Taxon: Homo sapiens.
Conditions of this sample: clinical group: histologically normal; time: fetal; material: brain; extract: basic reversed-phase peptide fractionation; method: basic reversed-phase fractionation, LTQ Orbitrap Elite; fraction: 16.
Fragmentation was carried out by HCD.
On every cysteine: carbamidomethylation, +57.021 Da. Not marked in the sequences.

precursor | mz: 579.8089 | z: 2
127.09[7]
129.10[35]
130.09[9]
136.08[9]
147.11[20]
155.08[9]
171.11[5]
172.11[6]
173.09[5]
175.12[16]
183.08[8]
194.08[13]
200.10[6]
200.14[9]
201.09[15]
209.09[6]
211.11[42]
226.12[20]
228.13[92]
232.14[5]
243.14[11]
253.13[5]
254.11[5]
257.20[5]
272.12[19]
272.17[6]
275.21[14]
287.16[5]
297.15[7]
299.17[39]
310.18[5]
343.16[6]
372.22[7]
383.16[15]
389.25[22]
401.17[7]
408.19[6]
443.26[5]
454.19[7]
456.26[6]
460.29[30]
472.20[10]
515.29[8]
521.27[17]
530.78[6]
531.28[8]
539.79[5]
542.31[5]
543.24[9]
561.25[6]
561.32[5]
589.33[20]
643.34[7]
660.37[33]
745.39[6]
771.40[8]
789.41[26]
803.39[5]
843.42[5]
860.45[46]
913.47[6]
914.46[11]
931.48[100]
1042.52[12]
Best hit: VQAAEAEANKK [99%]
PTMs: none
Mass error: -0.7 ppm
Bonds covered: 9 of 10
Protein: Neuromodulin (GAP43, P17677)
Position in protein: 59-69
Species: Homo sapiens
Precursor neutral mass: 1157.603 Da
Stretches of unproven order: V1-Q2
Fragment matches: [(129.10, "y1-H2O"), (130.09, "y1-NH3"), (147.11, "y1"), (172.11, "internal QA-CO"), (173.09, "internal AE-CO"), (183.08, "internal AE-H2O"), (200.10, "internal QA"), (200.14, "a2"), (201.09, "internal AE"), (211.11, "b2-NH3"), (228.13, "b2"), (243.14, "internal NK"), (254.11, "internal AAE-H2O"), (257.20, "y2-H2O"), (272.12, "internal AAE"), (275.21, "y2"), (299.17, "b3"), (343.16, "internal AAEA"), (372.22, "y3-NH3"), (389.25, "y3"), (401.17, "internal AEAE"), (443.26, "y4-NH3"), (460.29, "y4"), (521.27, "y10-H2O(2+)"), (589.33, "y5"), (643.34, "y6-NH3"), (660.37, "y6"), (771.40, "y7-H2O"), (789.41, "y7"), (843.42, "y8-NH3"), (860.45, "y8"), (913.47, "y9-H2O"), (914.46, "y9-NH3"), (931.48, "y9"), (1042.52, "y10-NH3")]